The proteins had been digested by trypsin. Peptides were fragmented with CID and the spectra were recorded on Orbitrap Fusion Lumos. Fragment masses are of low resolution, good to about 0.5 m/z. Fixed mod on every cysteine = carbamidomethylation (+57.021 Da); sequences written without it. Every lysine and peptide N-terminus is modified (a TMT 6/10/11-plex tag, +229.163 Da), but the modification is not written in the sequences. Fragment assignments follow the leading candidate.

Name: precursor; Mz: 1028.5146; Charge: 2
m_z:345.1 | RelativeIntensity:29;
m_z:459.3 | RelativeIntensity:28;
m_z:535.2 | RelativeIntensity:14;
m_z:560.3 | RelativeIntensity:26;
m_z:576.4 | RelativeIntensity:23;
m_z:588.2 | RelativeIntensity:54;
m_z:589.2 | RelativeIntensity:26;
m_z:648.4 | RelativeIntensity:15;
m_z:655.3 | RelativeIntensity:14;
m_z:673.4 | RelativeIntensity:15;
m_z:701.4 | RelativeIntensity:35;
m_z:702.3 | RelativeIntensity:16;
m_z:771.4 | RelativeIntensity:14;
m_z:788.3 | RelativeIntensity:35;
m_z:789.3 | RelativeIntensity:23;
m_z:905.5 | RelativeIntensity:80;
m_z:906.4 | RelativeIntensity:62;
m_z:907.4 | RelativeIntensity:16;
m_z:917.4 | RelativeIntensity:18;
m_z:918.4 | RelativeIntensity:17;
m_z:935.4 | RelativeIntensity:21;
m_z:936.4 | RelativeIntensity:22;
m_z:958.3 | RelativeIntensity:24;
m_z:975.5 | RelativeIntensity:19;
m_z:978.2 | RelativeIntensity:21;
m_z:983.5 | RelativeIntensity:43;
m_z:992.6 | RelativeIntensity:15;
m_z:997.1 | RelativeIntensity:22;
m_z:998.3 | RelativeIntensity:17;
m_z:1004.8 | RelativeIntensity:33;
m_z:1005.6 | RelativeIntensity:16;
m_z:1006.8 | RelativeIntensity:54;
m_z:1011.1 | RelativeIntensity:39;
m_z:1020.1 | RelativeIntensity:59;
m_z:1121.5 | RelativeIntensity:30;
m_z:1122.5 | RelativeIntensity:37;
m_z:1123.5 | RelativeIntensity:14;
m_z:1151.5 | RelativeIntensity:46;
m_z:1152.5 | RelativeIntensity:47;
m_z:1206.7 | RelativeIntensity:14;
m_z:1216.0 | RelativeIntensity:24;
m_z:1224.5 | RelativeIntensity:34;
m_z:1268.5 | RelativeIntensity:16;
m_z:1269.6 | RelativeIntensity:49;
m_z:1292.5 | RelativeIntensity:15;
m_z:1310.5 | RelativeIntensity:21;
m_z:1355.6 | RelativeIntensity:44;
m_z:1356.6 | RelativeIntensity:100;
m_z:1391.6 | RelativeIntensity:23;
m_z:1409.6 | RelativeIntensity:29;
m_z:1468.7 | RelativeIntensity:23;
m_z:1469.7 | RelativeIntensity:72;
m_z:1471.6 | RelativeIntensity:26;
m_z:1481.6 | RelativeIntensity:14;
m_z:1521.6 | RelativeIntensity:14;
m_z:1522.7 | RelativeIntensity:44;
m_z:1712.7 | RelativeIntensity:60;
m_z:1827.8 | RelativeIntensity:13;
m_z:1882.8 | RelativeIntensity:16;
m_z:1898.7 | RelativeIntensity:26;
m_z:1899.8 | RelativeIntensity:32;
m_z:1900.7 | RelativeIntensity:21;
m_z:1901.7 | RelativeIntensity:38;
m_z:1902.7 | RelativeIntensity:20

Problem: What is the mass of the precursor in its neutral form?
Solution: That works out to 2055.015 Da: (m/z − 1.00728) × 2.

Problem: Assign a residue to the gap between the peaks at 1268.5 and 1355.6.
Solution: Subtraction gives 87.1, which matches the residue mass of serine (S) (87.0).

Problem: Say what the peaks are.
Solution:
535.2	y4
648.4	y5 +I
905.5	y8 +GTV
1121.5	y10 +SE
1268.5	y11 +F
1355.6	y12 +S
1468.7	y13 +L
345.1	b1 +D
459.3	b2 +N
588.2	b3 +E
701.4	b4 +L
788.3	b5 +S
935.4	b6 +F
1151.5	b8 +SE
1521.6	b12
771.4	b5-NH3
917.4	b6-H2O
1292.5	b10-NH3
1391.6	b11-NH3
560.3	a3
673.4	a4
589.2	b3 13C
702.3	b4 13C

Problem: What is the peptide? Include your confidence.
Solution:
1. DNELSFSEGTVICVTR [99%]

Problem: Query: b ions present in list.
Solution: b1, b2, b3, b4, b5, b6, b8 and b12.

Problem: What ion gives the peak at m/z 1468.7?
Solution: m/z 1468.7 is assigned as y13, that is, the last 13 residues (LSFSEGTVICVTR), charge 1+.